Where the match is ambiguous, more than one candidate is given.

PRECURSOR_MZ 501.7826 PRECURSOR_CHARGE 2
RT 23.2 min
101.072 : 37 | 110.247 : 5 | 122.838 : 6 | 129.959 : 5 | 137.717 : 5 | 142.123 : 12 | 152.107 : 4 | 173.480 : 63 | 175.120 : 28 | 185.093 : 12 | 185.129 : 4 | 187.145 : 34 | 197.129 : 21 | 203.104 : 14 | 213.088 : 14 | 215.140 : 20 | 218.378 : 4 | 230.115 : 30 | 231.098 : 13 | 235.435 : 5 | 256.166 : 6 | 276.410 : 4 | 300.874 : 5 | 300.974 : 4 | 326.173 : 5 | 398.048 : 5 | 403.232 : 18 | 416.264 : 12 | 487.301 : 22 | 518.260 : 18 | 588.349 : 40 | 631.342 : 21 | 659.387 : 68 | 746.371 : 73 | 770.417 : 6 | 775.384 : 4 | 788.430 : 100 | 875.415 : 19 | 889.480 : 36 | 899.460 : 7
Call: LTEATAQLR - very high, 99%
Formula: C42H75N13O15
Calculated mass: 1001.5506 Da
Share of listed intensity explained: 58%
Backbone bonds with an ion: 7 of 8
Protein's organism: Nitratidesulfovibrio vulgaris
Measured neutral mass: 1001.551 Da
Order taken from the database: Q7-L8
Assignments: 101.072 is imm(Q); 175.120 is y1; 187.145 is a2; 197.129 is b2-H2O; 203.104 is internal TE-CO; 213.088 is internal TE-H2O; 215.140 is b2; 231.098 is internal TE; 326.173 is b3-H2O; 416.264 is y3; 487.301 is y4; 588.349 is y5; 659.387 is y6; 770.417 is y7-H2O; 788.430 is y7; 889.480 is y8

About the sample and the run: The sample was obtained from Nitratidesulfovibrio vulgaris str. Hildenborough. The sample: strain: Hildenborough DSM 644; material: whole cell pellet; treatment: no sulfamethoxazole; dose: 0 µM; medium: hydrogen, acetate, sulfate; time: day 31, late stationary phase; extract: tryptic digest of crude extract. Peptides were generated by digestion with trypsin. MS/MS on Orbitrap Fusion, fragmentation by HCD.